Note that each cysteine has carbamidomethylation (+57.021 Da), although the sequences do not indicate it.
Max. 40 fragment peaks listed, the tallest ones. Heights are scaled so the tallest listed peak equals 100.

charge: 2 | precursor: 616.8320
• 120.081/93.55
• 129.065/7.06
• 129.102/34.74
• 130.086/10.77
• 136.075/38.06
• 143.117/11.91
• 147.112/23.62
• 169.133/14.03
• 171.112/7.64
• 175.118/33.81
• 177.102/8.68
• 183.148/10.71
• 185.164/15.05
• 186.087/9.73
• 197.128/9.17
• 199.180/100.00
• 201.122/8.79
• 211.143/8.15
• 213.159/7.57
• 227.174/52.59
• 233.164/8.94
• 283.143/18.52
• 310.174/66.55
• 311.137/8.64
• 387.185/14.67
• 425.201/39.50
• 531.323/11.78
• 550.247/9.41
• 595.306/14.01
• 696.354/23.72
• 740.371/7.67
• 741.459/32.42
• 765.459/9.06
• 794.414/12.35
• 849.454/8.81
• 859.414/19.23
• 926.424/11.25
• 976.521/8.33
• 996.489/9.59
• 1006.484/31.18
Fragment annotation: a2 (199.180), immonium F (120.081), y2 (310.174), b2 (227.174), y3 (425.201), immonium Y (136.075), y1-H2O (129.102), y8 (1006.484), y6 (696.354), y1 (147.112), y7 (859.414), int FY-CO (283.143), int TGIN(deam) (387.185), y5 (595.306), int GI-CO (143.117), y1-NH3 (130.086), int FY (311.137), int GI (171.112)
Peptide candidates: {"ILFYTGIN(deam)YK": "99%"}
Mods: deamidation on N8 | Monoisotopic mass: 1231.6489 Da | Precursor mass error: +0.5 ppm | Bonds covered: 7 of 9 | Precursor neutral mass: 1231.649 Da | Order not fixed by the main ion series: G6-I7

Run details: Recorded for this sample: organism: Homo sapiens; material: ancient dental calculus; protein fraction: insoluble (GuHCl). Digestion was done with trypsin.